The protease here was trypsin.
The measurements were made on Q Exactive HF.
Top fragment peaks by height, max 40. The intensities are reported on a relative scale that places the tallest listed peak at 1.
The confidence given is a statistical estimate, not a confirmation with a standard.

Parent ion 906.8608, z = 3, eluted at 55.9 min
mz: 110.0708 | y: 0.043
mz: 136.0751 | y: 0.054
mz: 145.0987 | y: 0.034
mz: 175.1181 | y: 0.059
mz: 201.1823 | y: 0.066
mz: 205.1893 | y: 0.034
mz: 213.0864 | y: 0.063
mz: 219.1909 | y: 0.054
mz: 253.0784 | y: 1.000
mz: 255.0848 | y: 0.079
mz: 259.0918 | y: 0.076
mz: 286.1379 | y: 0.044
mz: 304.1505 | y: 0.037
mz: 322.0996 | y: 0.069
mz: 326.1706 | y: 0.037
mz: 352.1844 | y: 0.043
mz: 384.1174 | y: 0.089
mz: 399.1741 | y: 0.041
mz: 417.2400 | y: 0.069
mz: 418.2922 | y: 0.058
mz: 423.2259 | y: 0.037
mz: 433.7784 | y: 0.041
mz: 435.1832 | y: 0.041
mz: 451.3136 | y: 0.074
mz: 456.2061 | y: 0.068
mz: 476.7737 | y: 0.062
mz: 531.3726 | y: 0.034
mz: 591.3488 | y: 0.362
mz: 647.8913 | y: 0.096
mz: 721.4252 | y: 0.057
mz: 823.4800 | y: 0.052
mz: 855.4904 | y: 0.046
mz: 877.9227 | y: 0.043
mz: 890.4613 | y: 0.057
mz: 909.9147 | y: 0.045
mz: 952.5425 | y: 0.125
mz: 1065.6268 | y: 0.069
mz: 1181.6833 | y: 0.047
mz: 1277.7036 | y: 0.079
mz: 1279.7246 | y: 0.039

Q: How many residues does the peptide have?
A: Its length is 18 residues.

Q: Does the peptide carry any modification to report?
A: Yes, record an iTRAQ 8-plex tag on the N-terminus and an iTRAQ 8-plex tag on K1.

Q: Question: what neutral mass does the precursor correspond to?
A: A neutral mass of 2717.561 Da follows from (m/z − 1.00728) × 3.

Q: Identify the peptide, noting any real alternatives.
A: [iTRAQ8plex]-K[iTRAQ8plex]EISDIFPDLPPLLDIER, confident

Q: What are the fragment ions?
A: 175.1181 -> y_1 | 326.1706 -> internal PDL | 417.2400 -> y_3 | 433.7784 -> b_2^2 | 476.7737 -> y_8^2 | 591.3488 -> b_5^2 | 647.8913 -> b_6^2 | 721.4252 -> b_7^2 | 855.4904 -> y_7 | 952.5425 -> y_8 | 1065.6268 -> y_9 | 1181.6833 -> b_5 | 1277.7036 -> y_11